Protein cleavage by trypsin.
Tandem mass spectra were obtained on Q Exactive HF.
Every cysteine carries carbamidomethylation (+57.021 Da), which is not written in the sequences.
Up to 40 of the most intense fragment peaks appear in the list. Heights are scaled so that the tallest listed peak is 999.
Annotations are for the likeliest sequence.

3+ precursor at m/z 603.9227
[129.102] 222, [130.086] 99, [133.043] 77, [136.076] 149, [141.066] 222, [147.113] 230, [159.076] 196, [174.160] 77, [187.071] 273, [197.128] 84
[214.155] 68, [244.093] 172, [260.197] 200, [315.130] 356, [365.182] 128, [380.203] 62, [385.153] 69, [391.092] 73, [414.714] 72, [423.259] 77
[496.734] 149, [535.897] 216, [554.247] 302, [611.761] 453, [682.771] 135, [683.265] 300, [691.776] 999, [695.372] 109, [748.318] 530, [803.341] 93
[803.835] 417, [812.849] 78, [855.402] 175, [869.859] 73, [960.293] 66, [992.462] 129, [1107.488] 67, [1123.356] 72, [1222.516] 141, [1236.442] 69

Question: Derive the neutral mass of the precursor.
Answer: In daltons, 1808.746, from (m/z − 1.00728) × 3.

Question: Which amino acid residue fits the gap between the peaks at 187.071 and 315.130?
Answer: The gap equals 128.059 and corresponds to glutamine (Q), which has a residue mass of 128.059.

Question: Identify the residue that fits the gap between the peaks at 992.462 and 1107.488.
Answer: A gap of 115.026 fits aspartate (D), residue mass 115.027.

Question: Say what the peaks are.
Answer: y1+ +K 147.113; y2+ +L 260.197; y3+ +Y 423.259; y6+ +SNA 695.372; y7+ +C 855.402; y8+ +H 992.462; y8++ 496.734; y9+ +D 1107.488; y9++ 554.247; y10+ +N[Deamidated] 1222.516; y10++ 611.761; y11++ +C 691.776; y12++ +I 748.318; y14++ +DQ 869.859; b2+ +AD 187.071; b3+ +Q 315.130; y1-H2O+ 129.102; y1-NH3+ 130.086; y11-H2O++ 682.771; y11-NH3++ 683.265; y13-H2O++ 803.341; y13-NH3++ 803.835; a2+ 159.076; int. DQ 244.093; int. CN[Deamidated]D 391.092; C(cam) immonium 133.043; Y immonium 136.076

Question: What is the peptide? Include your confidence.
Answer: {"ADQICN[Deamidated]DHCSNAYLK": "99%"}

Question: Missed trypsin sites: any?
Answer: Missed cleavages: none.

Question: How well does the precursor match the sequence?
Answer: Calculation gives m/z 603.9225, hence an error of +0.3 ppm.

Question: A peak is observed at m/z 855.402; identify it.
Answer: m/z 855.402 is y7+: the last 7 residues (CSNAYLK), charge 1+.

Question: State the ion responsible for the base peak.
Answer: For m/z 691.776, the assignment is y11++: the last 11 residues (CNDHCSNAYLK), charge 2+.